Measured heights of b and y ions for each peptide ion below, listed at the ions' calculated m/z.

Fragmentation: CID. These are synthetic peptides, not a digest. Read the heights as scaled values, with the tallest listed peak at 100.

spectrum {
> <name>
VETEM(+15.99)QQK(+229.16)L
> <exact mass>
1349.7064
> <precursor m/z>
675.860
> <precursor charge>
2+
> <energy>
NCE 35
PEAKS
m/z=610.313, abundance=100, label=b_8(2+)
m/z=561.805, abundance=87, label=y_7(2+)
m/z=489.360, abundance=32, label=y_2
m/z=617.418, abundance=25, label=y_3
m/z=745.477, abundance=22, label=y_4
m/z=892.512, abundance=14, label=y_5
m/z=446.760, abundance=13, label=y_5(2+)
m/z=626.326, abundance=13, label=y_8(2+)
m/z=862.361, abundance=11, label=b_7
m/z=606.244, abundance=7, label=b_5
m/z=734.303, abundance=7, label=b_6
m/z=459.209, abundance=6, label=b_4
m/z=511.281, abundance=5, label=y_6(2+)
m/z=1122.603, abundance=4, label=y_7
m/z=330.166, abundance=3, label=b_3
m/z=1021.555, abundance=3, label=y_6
m/z=229.118, abundance=1, label=b_2
m/z=373.242, abundance=1, label=y_4(2+)
}

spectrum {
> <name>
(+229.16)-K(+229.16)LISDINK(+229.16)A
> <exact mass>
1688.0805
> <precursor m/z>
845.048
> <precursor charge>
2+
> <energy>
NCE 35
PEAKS
m/z=1015.655, abundance=100, label=b_5
m/z=674.440, abundance=87, label=y_4
m/z=800.524, abundance=40, label=b_8(2+)
m/z=587.428, abundance=35, label=b_1
m/z=1102.667, abundance=33, label=y_8
m/z=813.596, abundance=26, label=b_3
m/z=876.499, abundance=26, label=y_6
m/z=700.512, abundance=21, label=b_2
m/z=989.583, abundance=21, label=y_7
m/z=561.356, abundance=13, label=y_3
m/z=789.467, abundance=10, label=y_5
m/z=447.313, abundance=9, label=y_2
m/z=1242.782, abundance=9, label=b_7
m/z=1128.739, abundance=8, label=b_6
m/z=900.628, abundance=7, label=b_4
m/z=508.331, abundance=4, label=b_5(2+)
m/z=564.873, abundance=2, label=b_6(2+)
m/z=621.895, abundance=2, label=b_7(2+)
}

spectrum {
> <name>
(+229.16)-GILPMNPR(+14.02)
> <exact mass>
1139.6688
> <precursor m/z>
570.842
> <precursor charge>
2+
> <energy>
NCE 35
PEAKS
m/z=513.360, abundance=100, label=b_3
m/z=855.496, abundance=87, label=b_6
m/z=741.408, abundance=79, label=y_6
m/z=628.324, abundance=68, label=y_5
m/z=400.230, abundance=50, label=y_3
m/z=287.192, abundance=28, label=b_1
m/z=952.549, abundance=21, label=b_7
m/z=854.492, abundance=15, label=y_7
m/z=286.187, abundance=14, label=y_2
m/z=189.135, abundance=12, label=y_1
m/z=531.271, abundance=8, label=y_4
m/z=610.413, abundance=4, label=b_4
m/z=371.207, abundance=3, label=y_6(2+)
}

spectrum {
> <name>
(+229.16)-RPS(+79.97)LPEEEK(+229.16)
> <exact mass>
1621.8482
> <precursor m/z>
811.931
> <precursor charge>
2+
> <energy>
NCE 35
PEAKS
m/z=763.406, abundance=100, label=b_4
m/z=860.456, abundance=3, label=y_5
m/z=386.271, abundance=2, label=b_1
m/z=1237.591, abundance=1, label=y_8
}

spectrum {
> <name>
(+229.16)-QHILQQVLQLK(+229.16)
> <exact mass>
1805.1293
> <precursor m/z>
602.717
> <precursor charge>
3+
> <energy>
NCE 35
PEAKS
m/z=538.824, abundance=100, label=b_7(2+)
m/z=489.360, abundance=98, label=y_2
m/z=659.396, abundance=88, label=b_9(2+)
m/z=715.938, abundance=68, label=b_10(2+)
m/z=376.276, abundance=56, label=y_1
m/z=730.502, abundance=40, label=y_4
m/z=617.418, abundance=39, label=y_3
m/z=595.366, abundance=32, label=b_8(2+)
m/z=425.261, abundance=9, label=b_5(2+)
m/z=721.456, abundance=8, label=b_4
m/z=829.571, abundance=8, label=y_5
m/z=495.288, abundance=4, label=b_2
m/z=543.348, abundance=4, label=y_7(2+)
m/z=849.514, abundance=4, label=b_5
m/z=365.755, abundance=3, label=y_4(2+)
m/z=1076.641, abundance=3, label=b_7
m/z=245.184, abundance=2, label=y_2(2+)
m/z=248.147, abundance=2, label=b_2(2+)
m/z=361.232, abundance=2, label=b_4(2+)
m/z=479.318, abundance=2, label=y_6(2+)
m/z=608.372, abundance=2, label=b_3
m/z=957.629, abundance=2, label=y_6
m/z=977.573, abundance=2, label=b_6
m/z=1189.725, abundance=2, label=b_8
m/z=309.213, abundance=1, label=y_3(2+)
m/z=656.432, abundance=1, label=y_9(2+)
}

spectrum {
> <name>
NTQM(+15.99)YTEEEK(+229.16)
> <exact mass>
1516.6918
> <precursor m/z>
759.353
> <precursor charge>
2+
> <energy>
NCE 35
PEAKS
m/z=864.451, abundance=100, label=y_5
m/z=651.808, abundance=89, label=y_8(2+)
m/z=376.276, abundance=84, label=y_1
m/z=505.318, abundance=82, label=y_2
m/z=634.361, abundance=82, label=y_3
m/z=1027.515, abundance=73, label=y_6
m/z=702.332, abundance=46, label=y_9(2+)
m/z=1174.550, abundance=40, label=y_7
m/z=491.192, abundance=31, label=b_4
m/z=654.255, abundance=29, label=b_5
m/z=1142.431, abundance=23, label=b_9
m/z=1013.388, abundance=17, label=b_8
m/z=884.345, abundance=13, label=b_7
m/z=344.156, abundance=12, label=b_3
m/z=587.779, abundance=8, label=y_7(2+)
m/z=763.404, abundance=5, label=y_4
m/z=1302.609, abundance=2, label=y_8
}

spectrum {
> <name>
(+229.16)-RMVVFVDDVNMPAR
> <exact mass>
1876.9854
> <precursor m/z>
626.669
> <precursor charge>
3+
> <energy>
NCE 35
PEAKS
m/z=596.323, abundance=100, label=b_8(2+)
m/z=538.810, abundance=77, label=b_7(2+)
m/z=862.517, abundance=40, label=b_5
m/z=687.361, abundance=37, label=y_6
m/z=702.879, abundance=36, label=b_10(2+)
m/z=588.292, abundance=34, label=y_5
m/z=802.388, abundance=30, label=y_7
m/z=917.415, abundance=22, label=y_8
m/z=431.762, abundance=21, label=b_5(2+)
m/z=768.399, abundance=20, label=b_11(2+)
m/z=481.296, abundance=18, label=b_6(2+)
m/z=852.444, abundance=15, label=b_13(2+)
m/z=645.858, abundance=11, label=b_9(2+)
m/z=343.209, abundance=10, label=y_3
m/z=474.249, abundance=10, label=y_4
m/z=616.380, abundance=10, label=b_3
m/z=715.449, abundance=10, label=b_4
m/z=746.868, abundance=9, label=y_13(2+)
m/z=344.184, abundance=8, label=y_6(2+)
m/z=582.279, abundance=6, label=y_10(2+)
m/z=1016.483, abundance=6, label=y_9
m/z=816.926, abundance=5, label=b_12(2+)
m/z=308.694, abundance=4, label=b_3(2+)
m/z=358.228, abundance=4, label=b_4(2+)
m/z=517.312, abundance=3, label=b_2
m/z=631.814, abundance=3, label=y_11(2+)
m/z=681.348, abundance=3, label=y_12(2+)
m/z=961.585, abundance=3, label=b_6
m/z=386.271, abundance=2, label=b_1
m/z=1076.612, abundance=2, label=b_7
m/z=1163.551, abundance=2, label=y_10
m/z=1191.639, abundance=2, label=b_8
m/z=246.156, abundance=1, label=y_2
m/z=259.160, abundance=1, label=b_2(2+)
m/z=401.697, abundance=1, label=y_7(2+)
m/z=459.211, abundance=1, label=y_8(2+)
}

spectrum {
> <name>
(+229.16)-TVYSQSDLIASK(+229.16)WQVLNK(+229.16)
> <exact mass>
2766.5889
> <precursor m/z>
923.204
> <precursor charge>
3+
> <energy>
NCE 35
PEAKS
m/z=879.556, abundance=100, label=y_11(2+)
m/z=876.501, abundance=50, label=b_12(2+)
m/z=895.472, abundance=50, label=b_6
m/z=1307.704, abundance=50, label=b_10
m/z=1016.609, abundance=43, label=y_6
m/z=1196.667, abundance=43, label=b_17(2+)
m/z=830.530, abundance=36, label=y_5
m/z=1010.499, abundance=36, label=b_7
m/z=1033.570, abundance=36, label=b_14(2+)
m/z=376.276, abundance=29, label=y_1
m/z=687.437, abundance=29, label=y_7(2+)
m/z=766.472, abundance=29, label=y_9(2+)
m/z=1088.130, abundance=29, label=y_15(2+)
m/z=1219.196, abundance=29, label=y_17(2+)
m/z=430.286, abundance=21, label=b_2
m/z=490.319, abundance=21, label=y_2
m/z=593.350, abundance=21, label=b_3
m/z=730.953, abundance=21, label=y_8(2+)
m/z=808.440, abundance=21, label=b_5
m/z=1083.104, abundance=21, label=b_15(2+)
m/z=1123.583, abundance=21, label=b_8
m/z=1169.662, abundance=21, label=y_16(2+)
m/z=603.403, abundance=14, label=y_3
m/z=680.382, abundance=14, label=b_4
m/z=702.471, abundance=14, label=y_4
m/z=823.014, abundance=14, label=y_10(2+)
m/z=980.585, abundance=14, label=y_13(2+)
m/z=1139.646, abundance=14, label=b_16(2+)
m/z=1236.667, abundance=14, label=b_9
m/z=331.218, abundance=7, label=b_1
m/z=969.540, abundance=7, label=b_13(2+)
m/z=1044.615, abundance=7, label=y_14(2+)
}

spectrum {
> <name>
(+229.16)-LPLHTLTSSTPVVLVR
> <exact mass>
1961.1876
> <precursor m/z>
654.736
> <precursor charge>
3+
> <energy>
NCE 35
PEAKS
m/z=682.461, abundance=100, label=y_6
m/z=387.271, abundance=76, label=y_3
m/z=396.252, abundance=62, label=b_5(2+)
m/z=1058.620, abundance=57, label=y_10
m/z=957.573, abundance=49, label=y_9
m/z=636.880, abundance=48, label=y_12(2+)
m/z=503.318, abundance=43, label=b_7(2+)
m/z=553.391, abundance=38, label=b_3
m/z=870.541, abundance=37, label=y_8
m/z=783.509, abundance=33, label=y_7
m/z=546.834, abundance=24, label=b_8(2+)
m/z=345.729, abundance=23, label=b_4(2+)
m/z=452.795, abundance=22, label=b_6(2+)
m/z=640.874, abundance=20, label=b_10(2+)
m/z=690.450, abundance=18, label=b_4
m/z=1171.704, abundance=13, label=y_11
m/z=788.469, abundance=8, label=b_13(2+)
m/z=343.254, abundance=7, label=b_1
m/z=590.350, abundance=7, label=b_9(2+)
m/z=738.935, abundance=7, label=b_12(2+)
m/z=486.340, abundance=6, label=y_4
m/z=341.734, abundance=5, label=y_6(2+)
m/z=791.498, abundance=5, label=b_5
m/z=1272.752, abundance=5, label=y_12
m/z=585.408, abundance=4, label=y_5
m/z=845.011, abundance=4, label=b_14(2+)
m/z=894.545, abundance=4, label=b_15(2+)
m/z=440.307, abundance=3, label=b_2
m/z=586.356, abundance=3, label=y_11(2+)
m/z=705.409, abundance=3, label=y_13(2+)
m/z=904.582, abundance=3, label=b_6
m/z=274.187, abundance=2, label=y_2
m/z=810.478, abundance=2, label=y_15(2+)
m/z=1005.629, abundance=2, label=b_7
m/z=689.401, abundance=1, label=b_11(2+)
m/z=761.951, abundance=1, label=y_14(2+)
m/z=1280.741, abundance=1, label=b_10
}

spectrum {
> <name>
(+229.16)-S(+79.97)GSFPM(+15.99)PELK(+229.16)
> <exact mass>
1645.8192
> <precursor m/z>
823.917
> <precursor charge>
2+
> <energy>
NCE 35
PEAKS
m/z=959.543, abundance=100, label=y_6
m/z=715.455, abundance=99, label=y_4
m/z=932.379, abundance=43, label=b_6
m/z=688.290, abundance=38, label=b_4
m/z=489.360, abundance=36, label=y_2
m/z=376.276, abundance=33, label=y_1
m/z=785.343, abundance=27, label=b_5
m/z=1250.665, abundance=23, label=y_9
m/z=397.169, abundance=22, label=b_1
m/z=1106.612, abundance=17, label=y_7
m/z=541.222, abundance=12, label=b_3
m/z=1158.474, abundance=12, label=b_8
m/z=1271.558, abundance=12, label=b_9
m/z=454.190, abundance=5, label=b_2
m/z=618.402, abundance=3, label=y_3
m/z=862.491, abundance=3, label=y_5
m/z=1193.644, abundance=3, label=y_8
m/z=480.275, abundance=2, label=y_6(2+)
m/z=625.836, abundance=1, label=y_9(2+)
}

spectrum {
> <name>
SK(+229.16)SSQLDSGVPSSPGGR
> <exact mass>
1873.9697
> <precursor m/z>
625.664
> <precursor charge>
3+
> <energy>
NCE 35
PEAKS
m/z=657.331, abundance=100, label=y_7
m/z=609.830, abundance=68, label=b_10(2+)
m/z=658.356, abundance=29, label=b_11(2+)
m/z=488.269, abundance=20, label=b_7(2+)
m/z=560.279, abundance=12, label=y_6
m/z=900.453, abundance=7, label=y_10
m/z=329.169, abundance=6, label=y_7(2+)
m/z=473.247, abundance=6, label=y_5
m/z=756.400, abundance=6, label=y_8
m/z=813.421, abundance=6, label=y_9
m/z=531.785, abundance=5, label=b_8(2+)
m/z=532.329, abundance=5, label=b_3
m/z=860.504, abundance=5, label=b_6
m/z=386.215, abundance=4, label=y_4
m/z=430.756, abundance=3, label=b_6(2+)
m/z=564.786, abundance=3, label=y_12(2+)
m/z=619.361, abundance=3, label=b_4
m/z=747.420, abundance=3, label=b_5
m/z=1015.480, abundance=3, label=y_11
m/z=1218.653, abundance=3, label=b_10
m/z=289.162, abundance=2, label=y_3
m/z=445.297, abundance=2, label=b_2
m/z=745.388, abundance=2, label=b_13(2+)
m/z=822.426, abundance=2, label=b_15(2+)
m/z=850.936, abundance=2, label=b_16(2+)
m/z=975.531, abundance=2, label=b_7
m/z=310.184, abundance=1, label=b_4(2+)
m/z=374.214, abundance=1, label=b_5(2+)
m/z=378.704, abundance=1, label=y_8(2+)
m/z=701.872, abundance=1, label=b_12(2+)
}

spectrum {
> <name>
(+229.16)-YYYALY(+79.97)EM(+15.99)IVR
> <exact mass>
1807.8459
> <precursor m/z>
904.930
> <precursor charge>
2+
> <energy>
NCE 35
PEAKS
m/z=790.397, abundance=100, label=b_4
m/z=719.360, abundance=81, label=b_3
m/z=556.297, abundance=71, label=b_2
m/z=1090.500, abundance=58, label=y_8
m/z=393.234, abundance=55, label=b_1
m/z=1253.564, abundance=42, label=y_9
m/z=1416.627, abundance=35, label=y_10
m/z=1019.463, abundance=32, label=y_7
m/z=1275.554, abundance=31, label=b_7
m/z=1634.741, abundance=26, label=b_10
m/z=1146.511, abundance=19, label=b_6
m/z=534.307, abundance=13, label=y_4
m/z=1535.673, abundance=13, label=b_9
m/z=1422.589, abundance=10, label=b_8
m/z=387.271, abundance=8, label=y_3
m/z=663.349, abundance=8, label=y_5
m/z=274.187, abundance=3, label=y_2
m/z=453.693, abundance=2, label=y_6(2+)
m/z=545.754, abundance=1, label=y_8(2+)
m/z=708.817, abundance=1, label=y_10(2+)
}